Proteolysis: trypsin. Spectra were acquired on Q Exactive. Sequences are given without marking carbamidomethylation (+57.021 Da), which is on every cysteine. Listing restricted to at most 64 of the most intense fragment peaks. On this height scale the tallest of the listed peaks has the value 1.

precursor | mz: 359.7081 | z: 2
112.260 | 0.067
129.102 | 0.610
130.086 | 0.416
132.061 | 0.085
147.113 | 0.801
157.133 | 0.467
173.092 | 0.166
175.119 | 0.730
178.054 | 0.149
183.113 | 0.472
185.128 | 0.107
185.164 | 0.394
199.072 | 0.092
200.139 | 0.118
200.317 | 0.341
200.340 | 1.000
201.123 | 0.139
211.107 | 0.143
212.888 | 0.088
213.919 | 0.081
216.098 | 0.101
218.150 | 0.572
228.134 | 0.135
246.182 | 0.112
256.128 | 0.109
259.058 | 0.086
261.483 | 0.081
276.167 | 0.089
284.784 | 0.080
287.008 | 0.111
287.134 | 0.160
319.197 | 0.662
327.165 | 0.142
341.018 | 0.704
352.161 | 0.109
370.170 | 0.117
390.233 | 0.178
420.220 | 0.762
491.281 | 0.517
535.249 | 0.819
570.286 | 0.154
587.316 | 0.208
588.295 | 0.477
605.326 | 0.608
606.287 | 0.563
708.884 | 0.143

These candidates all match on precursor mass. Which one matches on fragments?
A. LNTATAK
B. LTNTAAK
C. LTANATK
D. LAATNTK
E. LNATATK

Option A.

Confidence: fairly confident, 95%
Interpreted peaks:
| m/z | ion |
|---|---|
| 147.113 | y(1) |
| 218.150 | y(2) |
| 319.197 | y(3) |
| 390.233 | y(4) |
| 491.281 | y(5) |
| 605.326 | y(6) |
| 228.134 | b(2) |
| 129.102 | y(1)-H2O |
| 130.086 | y(1)-NH3 |
| 201.123 | y(2)-NH3 |
| 587.316 | y(6)-H2O |
| 588.295 | y(6)-NH3 |
| 211.107 | b(2)-NH3 |
| 200.139 | a(2) |
| 287.134 | NTA internal |